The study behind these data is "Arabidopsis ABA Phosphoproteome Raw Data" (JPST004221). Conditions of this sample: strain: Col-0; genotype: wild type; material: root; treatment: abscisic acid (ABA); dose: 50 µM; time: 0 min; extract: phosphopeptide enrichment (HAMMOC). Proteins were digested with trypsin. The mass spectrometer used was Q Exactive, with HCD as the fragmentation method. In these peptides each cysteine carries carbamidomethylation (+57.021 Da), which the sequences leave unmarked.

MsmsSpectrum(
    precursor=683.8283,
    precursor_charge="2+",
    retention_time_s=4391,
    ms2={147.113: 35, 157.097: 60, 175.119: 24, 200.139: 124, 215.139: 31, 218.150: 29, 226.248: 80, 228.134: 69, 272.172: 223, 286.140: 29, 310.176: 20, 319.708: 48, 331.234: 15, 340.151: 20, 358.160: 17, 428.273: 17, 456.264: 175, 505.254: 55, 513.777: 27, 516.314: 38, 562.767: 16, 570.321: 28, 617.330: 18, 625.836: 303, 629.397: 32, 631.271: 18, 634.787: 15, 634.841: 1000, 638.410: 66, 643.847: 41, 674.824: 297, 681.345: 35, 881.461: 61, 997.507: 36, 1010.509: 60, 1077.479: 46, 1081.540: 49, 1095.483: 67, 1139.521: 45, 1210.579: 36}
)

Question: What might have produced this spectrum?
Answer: ELDFGS[Phospho]PLRPR, probability 99%

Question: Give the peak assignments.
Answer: y1 at 175.119; y2 at 272.172; y3 at 428.273; y5 at 638.410; y5(2+) at 319.708; y8(2+) at 505.254; y9(2+) at 562.767; b3 at 358.160; b9 at 1095.483; y8-H3PO4(2+) at 456.264; y9-H3PO4(2+) at 513.777; y10-H3PO4(2+) at 570.321; b3-H2O at 340.151; b6-H3PO4 at 631.271; b9-H3PO4 at 997.507; b9-H2O at 1077.479; a2 at 215.139; precursor-H3PO4(2+) at 634.841; precursor-H2O(2+) at 674.824

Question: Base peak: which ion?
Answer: Peak at m/z 634.841, assigned precursor-H3PO4(2+): the whole peptide after loss of phosphoric acid.

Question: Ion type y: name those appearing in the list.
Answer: y1, y2, y3, y5, y8 and y9.